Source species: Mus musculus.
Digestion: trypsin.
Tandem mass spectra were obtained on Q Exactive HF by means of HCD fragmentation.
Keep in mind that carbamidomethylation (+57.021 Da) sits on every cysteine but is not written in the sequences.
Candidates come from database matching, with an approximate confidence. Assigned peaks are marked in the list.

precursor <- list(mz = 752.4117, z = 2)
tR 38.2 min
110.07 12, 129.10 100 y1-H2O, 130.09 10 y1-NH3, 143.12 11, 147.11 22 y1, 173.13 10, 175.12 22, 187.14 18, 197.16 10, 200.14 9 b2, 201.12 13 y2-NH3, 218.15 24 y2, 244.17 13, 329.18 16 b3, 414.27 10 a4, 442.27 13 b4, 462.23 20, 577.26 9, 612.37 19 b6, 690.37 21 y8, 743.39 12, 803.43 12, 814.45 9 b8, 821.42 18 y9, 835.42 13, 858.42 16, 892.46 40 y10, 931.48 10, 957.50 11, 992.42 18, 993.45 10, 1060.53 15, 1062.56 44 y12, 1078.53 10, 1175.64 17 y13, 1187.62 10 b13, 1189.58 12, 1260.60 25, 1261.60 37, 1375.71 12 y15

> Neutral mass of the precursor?
Subtract 1.00728 from the m/z and multiply the result by 2: 1502.809 Da.

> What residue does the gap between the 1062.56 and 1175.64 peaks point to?
Peak-to-peak difference 113.08; matches leucine or isoleucine (L/I), residue mass 113.08.

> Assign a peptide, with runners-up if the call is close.
KAEIGIAMGSGTAVAK
Chance of being right: 99%

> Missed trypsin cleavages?
The peptide has 1, after K1.

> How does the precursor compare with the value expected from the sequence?
The error is -2.5 ppm, given a calculated m/z of 752.4136.

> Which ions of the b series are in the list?
b2, b3, b4, b6, b8 and b13.